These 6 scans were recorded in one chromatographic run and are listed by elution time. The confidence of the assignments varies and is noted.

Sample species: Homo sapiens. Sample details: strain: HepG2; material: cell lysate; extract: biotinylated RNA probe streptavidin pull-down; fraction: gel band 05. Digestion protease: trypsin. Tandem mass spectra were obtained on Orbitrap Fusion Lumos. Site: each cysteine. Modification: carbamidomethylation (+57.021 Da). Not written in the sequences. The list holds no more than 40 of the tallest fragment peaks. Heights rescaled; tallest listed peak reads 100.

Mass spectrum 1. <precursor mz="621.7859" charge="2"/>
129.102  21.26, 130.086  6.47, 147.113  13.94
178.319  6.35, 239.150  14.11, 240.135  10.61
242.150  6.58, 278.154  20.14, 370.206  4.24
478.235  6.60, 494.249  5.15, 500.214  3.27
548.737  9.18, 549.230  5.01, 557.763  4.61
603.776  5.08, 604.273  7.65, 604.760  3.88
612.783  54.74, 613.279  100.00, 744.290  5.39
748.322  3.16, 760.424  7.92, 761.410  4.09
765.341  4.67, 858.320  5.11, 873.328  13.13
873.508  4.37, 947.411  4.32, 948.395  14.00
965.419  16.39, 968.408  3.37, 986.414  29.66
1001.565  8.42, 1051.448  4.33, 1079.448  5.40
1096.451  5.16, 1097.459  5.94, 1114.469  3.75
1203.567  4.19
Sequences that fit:
#1 QKLEEDAEMK with a sodium ion in place of a proton (+21.982 Da); the site is not settled (strong, 90%)
Marked peaks:
129.102  21.26 (y1-H2O), 130.086  6.47 (y1-NH3), 147.113  13.94 (y1)
178.319  6.35 (?), 239.150  14.11 (b2-H2O), 240.135  10.61 (b2-NH3)
242.150  6.58 (?), 278.154  20.14 (y2), 370.206  4.24 (?)
478.235  6.60 (y4), 494.249  5.15 (?), 500.214  3.27 (?)
548.737  9.18 (b9++), 549.230  5.01 (?), 557.763  4.61 (y9++)
603.776  5.08 (?), 604.273  7.65 (?), 604.760  3.88 (?)
612.783  54.74 (parent-H2O++), 613.279  100.00 (parent-NH3++), 744.290  5.39 (y6)
748.322  3.16 (b6-NH3), 760.424  7.92 (?), 761.410  4.09 (?)
765.341  4.67 (b6), 858.320  5.11 (?), 873.328  13.13 (y7)
873.508  4.37 (?), 947.411  4.32 (b8-H2O), 948.395  14.00 (b8-NH3)
965.419  16.39 (b8), 968.408  3.37 (y8-H2O), 986.414  29.66 (y8)
1001.565  8.42 (?), 1051.448  4.33 (?), 1079.448  5.40 (b9-NH3)
1096.451  5.16 (b9), 1097.459  5.94 (b9 isotope), 1114.469  3.75 (?)
1203.567  4.19 (?)

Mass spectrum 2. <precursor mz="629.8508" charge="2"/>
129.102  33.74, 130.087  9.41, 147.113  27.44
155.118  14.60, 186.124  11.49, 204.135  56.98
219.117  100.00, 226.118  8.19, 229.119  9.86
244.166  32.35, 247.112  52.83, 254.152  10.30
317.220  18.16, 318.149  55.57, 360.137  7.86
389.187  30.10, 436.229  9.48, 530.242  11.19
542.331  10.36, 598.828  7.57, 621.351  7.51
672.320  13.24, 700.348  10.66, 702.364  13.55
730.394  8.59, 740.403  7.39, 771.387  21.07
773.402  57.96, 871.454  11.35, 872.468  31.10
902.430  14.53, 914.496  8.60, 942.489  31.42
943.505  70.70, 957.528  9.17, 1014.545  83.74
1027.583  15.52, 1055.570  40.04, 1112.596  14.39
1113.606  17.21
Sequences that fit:
#1 STIARPNMALGK (very strong, 98%)
Marked peaks:
129.102  33.74 (y1-H2O), 130.087  9.41 (y1-NH3), 147.113  27.44 (y1)
155.118  14.60 (?), 186.124  11.49 (y2-H2O), 204.135  56.98 (y2)
219.117  100.00 (?), 226.118  8.19 (?), 229.119  9.86 (?)
244.166  32.35 (?), 247.112  52.83 (?), 254.152  10.30 (?)
317.220  18.16 (y3), 318.149  55.57 (?), 360.137  7.86 (?)
389.187  30.10 (?), 436.229  9.48 (b8++), 530.242  11.19 (?)
542.331  10.36 (?), 598.828  7.57 (?), 621.351  7.51 (?)
672.320  13.24 (?), 700.348  10.66 (?), 702.364  13.55 (?)
730.394  8.59 (y7), 740.403  7.39 (b7), 771.387  21.07 (?)
773.402  57.96 (?), 871.454  11.35 (b8), 872.468  31.10 (?)
902.430  14.53 (?), 914.496  8.60 (a9), 942.489  31.42 (b9)
943.505  70.70 (?), 957.528  9.17 (y9), 1014.545  83.74 (?)
1027.583  15.52 (?), 1055.570  40.04 (b10), 1112.596  14.39 (b11)
1113.606  17.21 (b11 isotope)

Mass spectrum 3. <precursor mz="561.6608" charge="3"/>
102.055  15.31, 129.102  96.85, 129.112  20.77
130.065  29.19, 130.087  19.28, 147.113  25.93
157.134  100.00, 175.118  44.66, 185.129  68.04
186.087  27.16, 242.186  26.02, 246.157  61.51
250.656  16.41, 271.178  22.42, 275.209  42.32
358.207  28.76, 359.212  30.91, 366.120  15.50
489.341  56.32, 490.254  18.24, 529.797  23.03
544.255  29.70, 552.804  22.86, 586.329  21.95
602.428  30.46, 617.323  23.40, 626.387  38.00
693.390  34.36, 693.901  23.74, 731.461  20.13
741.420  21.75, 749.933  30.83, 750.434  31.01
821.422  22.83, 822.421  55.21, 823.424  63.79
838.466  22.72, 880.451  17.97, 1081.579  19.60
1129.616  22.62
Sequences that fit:
#1 AILKQ[+0.9840]APDNEITIKK (weak, 50%)
#2 AILKQAPDN[+0.9840]EITIKK (very weak, 35%)
Same sequence; the site is what is uncertain.
Marked peaks (top candidate):
102.055  15.31 (immonium E), 129.102  96.85 (y1-H2O), 129.112  20.77 (?)
130.065  29.19 (?), 130.087  19.28 (y1-NH3), 147.113  25.93 (y1)
157.134  100.00 (a2), 175.118  44.66 (?), 185.129  68.04 (b2)
186.087  27.16 (?), 242.186  26.02 (?), 246.157  61.51 (?)
250.656  16.41 (?), 271.178  22.42 (?), 275.209  42.32 (y2)
358.207  28.76 (?), 359.212  30.91 (?), 366.120  15.50 (?)
489.341  56.32 (y4), 490.254  18.24 (?), 529.797  23.03 (?)
544.255  29.70 (?), 552.804  22.86 (?), 586.329  21.95 (?)
602.428  30.46 (y5), 617.323  23.40 (?), 626.387  38.00 (b6)
693.390  34.36 (y12++), 693.901  23.74 (?), 731.461  20.13 (y6)
741.420  21.75 (y13-NH3++), 749.933  30.83 (y13++), 750.434  31.01 (y13++ isotope)
821.422  22.83 (?), 822.421  55.21 (?), 823.424  63.79 (?)
838.466  22.72 (b8), 880.451  17.97 (?), 1081.579  19.60 (?)
1129.616  22.62 (?)

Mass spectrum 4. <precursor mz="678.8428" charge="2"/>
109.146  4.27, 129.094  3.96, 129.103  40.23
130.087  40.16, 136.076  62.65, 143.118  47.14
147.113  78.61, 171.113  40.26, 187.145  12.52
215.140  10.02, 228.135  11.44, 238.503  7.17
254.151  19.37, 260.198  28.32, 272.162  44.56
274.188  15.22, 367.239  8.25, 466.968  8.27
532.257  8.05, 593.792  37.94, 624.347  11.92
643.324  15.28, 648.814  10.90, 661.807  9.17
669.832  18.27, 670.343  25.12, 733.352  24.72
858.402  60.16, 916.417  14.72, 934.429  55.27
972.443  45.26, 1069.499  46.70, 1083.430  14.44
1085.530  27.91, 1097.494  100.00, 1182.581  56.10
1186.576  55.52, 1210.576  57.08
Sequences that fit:
#1 AVTLNPDNSYIK with a sodium ion in place of a proton (+21.982 Da) (unlocalised) (strong, 90%)
Marked peaks:
109.146  4.27 (?), 129.094  3.96 (?), 129.103  40.23 (y1-H2O)
130.087  40.16 (y1-NH3), 136.076  62.65 (immonium Y), 143.118  47.14 (a2)
147.113  78.61 (y1), 171.113  40.26 (b2), 187.145  12.52 (internal TL-CO)
215.140  10.02 (internal TL), 228.135  11.44 (internal LN), 238.503  7.17 (?)
254.151  19.37 (b3-H2O), 260.198  28.32 (y2), 272.162  44.56 (b3)
274.188  15.22 (?), 367.239  8.25 (b4-H2O), 466.968  8.27 (?)
532.257  8.05 (?), 593.792  37.94 (y10++), 624.347  11.92 (?)
643.324  15.28 (y11++), 648.814  10.90 (?), 661.807  9.17 (?)
669.832  18.27 (?), 670.343  25.12 (?), 733.352  24.72 (b7)
858.402  60.16 (y7), 916.417  14.72 (b9-H2O), 934.429  55.27 (b9)
972.443  45.26 (y8), 1069.499  46.70 (a10), 1083.430  14.44 (?)
1085.530  27.91 (y9), 1097.494  100.00 (b10), 1182.581  56.10 (a11)
1186.576  55.52 (y10), 1210.576  57.08 (b11)

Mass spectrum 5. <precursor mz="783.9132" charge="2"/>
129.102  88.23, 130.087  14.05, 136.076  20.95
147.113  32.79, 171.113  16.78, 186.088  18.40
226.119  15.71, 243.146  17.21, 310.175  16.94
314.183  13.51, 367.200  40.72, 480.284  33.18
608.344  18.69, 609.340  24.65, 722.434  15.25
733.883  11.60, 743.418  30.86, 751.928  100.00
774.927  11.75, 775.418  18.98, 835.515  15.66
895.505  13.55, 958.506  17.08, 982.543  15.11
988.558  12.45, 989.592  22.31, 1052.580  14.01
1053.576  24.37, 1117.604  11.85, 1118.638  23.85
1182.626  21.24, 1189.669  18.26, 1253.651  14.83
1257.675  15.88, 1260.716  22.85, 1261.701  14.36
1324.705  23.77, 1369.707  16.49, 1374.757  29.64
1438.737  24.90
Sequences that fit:
#1 KNAAEAM[+15.9949]LLQ[+0.9840]LGYK (strong, 90%)
Marked peaks:
129.102  88.23 (y1-H2O), 130.087  14.05 (y1-NH3), 136.076  20.95 (immonium Y)
147.113  32.79 (y1), 171.113  16.78 (?), 186.088  18.40 (?)
226.119  15.71 (b2-NH3), 243.146  17.21 (b2), 310.175  16.94 (y2)
314.183  13.51 (b3), 367.200  40.72 (y3), 480.284  33.18 (y4)
608.344  18.69 (?), 609.340  24.65 (?), 722.434  15.25 (?)
733.883  11.60 (?), 743.418  30.86 (?), 751.928  100.00 (?)
774.927  11.75 (parent-H2O++), 775.418  18.98 (parent-NH3++), 835.515  15.66 (?)
895.505  13.55 (?), 958.506  17.08 (b9), 982.543  15.11 (y8)
988.558  12.45 (?), 989.592  22.31 (?), 1052.580  14.01 (?)
1053.576  24.37 (y9), 1117.604  11.85 (?), 1118.638  23.85 (?)
1182.626  21.24 (y10), 1189.669  18.26 (?), 1253.651  14.83 (y11)
1257.675  15.88 (b12), 1260.716  22.85 (?), 1261.701  14.36 (?)
1324.705  23.77 (y12), 1369.707  16.49 (?), 1374.757  29.64 (?)
1438.737  24.90 (y13)

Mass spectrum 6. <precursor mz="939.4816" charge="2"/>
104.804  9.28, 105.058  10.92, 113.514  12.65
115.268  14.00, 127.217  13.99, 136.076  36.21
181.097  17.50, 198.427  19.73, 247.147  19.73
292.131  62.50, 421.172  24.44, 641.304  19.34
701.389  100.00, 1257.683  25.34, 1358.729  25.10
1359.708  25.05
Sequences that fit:
#1 YQEVTNTDLIPN[+0.9840]TQIK (weak, 45%)
#2 YQEVTNTDLIPNTQ[+0.9840]IK (weak, 40%)
Same sequence; the site is what is uncertain.
Marked peaks (top candidate):
104.804  9.28 (?), 105.058  10.92 (?), 113.514  12.65 (?)
115.268  14.00 (?), 127.217  13.99 (?), 136.076  36.21 (immonium Y)
181.097  17.50 (?), 198.427  19.73 (?), 247.147  19.73 (?)
292.131  62.50 (b2), 421.172  24.44 (b3), 641.304  19.34 (?)
701.389  100.00 (y6), 1257.683  25.34 (y11), 1358.729  25.10 (y12)
1359.708  25.05 (?)